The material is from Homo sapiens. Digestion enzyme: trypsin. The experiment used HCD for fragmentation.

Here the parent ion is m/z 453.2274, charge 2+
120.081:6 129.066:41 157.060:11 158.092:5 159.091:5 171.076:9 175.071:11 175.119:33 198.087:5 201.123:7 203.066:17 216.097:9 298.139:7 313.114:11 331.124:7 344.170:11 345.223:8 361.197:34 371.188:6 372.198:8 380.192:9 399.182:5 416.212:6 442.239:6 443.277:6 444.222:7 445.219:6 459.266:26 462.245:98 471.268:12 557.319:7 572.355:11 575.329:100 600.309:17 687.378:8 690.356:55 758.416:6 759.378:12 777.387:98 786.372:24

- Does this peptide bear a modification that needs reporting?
  Yes. To be listed: deamidation on N4.

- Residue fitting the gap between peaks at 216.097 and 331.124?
  The interval measures 115.027 and matches asparagine (N) with deamidation, residue mass 115.027.

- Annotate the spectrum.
  129.07  b2
158.09  y1-NH3
159.09  W immonium
175.07  int. SN[Deamidated]-CO
175.12  y1
198.09  b3-H2O
203.07  int. SN[Deamidated]
216.10  b3
313.11  b4-H2O
331.12  b4
344.17  y2-NH3
361.20  y2
380.19  y6-H2O++
444.22  precursor-H2O++
445.22  y3-NH3
462.25  y3
557.32  y4-H2O
575.33  y4
690.36  y5
759.38  y6-H2O
777.39  y6

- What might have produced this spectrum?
  GASN[Deamidated]LTWR (confidence 0.99)

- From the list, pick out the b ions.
  b2, b3 and b4.

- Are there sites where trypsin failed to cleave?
  No missed sites.